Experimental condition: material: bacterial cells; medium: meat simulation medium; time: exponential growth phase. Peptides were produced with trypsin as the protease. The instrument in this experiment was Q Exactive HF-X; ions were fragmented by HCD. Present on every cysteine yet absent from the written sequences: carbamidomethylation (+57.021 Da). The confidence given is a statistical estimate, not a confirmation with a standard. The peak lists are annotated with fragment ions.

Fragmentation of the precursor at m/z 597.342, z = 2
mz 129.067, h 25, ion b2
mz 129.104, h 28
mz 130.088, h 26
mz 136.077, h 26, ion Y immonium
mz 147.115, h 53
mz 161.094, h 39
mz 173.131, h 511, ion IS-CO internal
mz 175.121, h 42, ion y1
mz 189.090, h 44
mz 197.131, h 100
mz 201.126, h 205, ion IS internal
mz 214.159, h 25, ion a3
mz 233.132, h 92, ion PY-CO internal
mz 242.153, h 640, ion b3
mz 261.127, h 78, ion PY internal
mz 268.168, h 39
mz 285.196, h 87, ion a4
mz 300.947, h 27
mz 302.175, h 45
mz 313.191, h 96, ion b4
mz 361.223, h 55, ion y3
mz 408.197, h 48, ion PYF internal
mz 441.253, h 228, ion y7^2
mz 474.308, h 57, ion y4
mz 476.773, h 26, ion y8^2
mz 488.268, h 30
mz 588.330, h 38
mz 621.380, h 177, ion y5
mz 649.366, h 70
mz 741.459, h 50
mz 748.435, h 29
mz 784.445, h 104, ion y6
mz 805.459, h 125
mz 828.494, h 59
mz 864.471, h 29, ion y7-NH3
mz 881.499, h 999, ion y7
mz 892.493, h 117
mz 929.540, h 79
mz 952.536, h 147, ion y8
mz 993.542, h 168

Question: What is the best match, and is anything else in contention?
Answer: {"GALAPYFISVR": 0.90}

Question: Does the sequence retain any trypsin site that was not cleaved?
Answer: Missed sites: 0.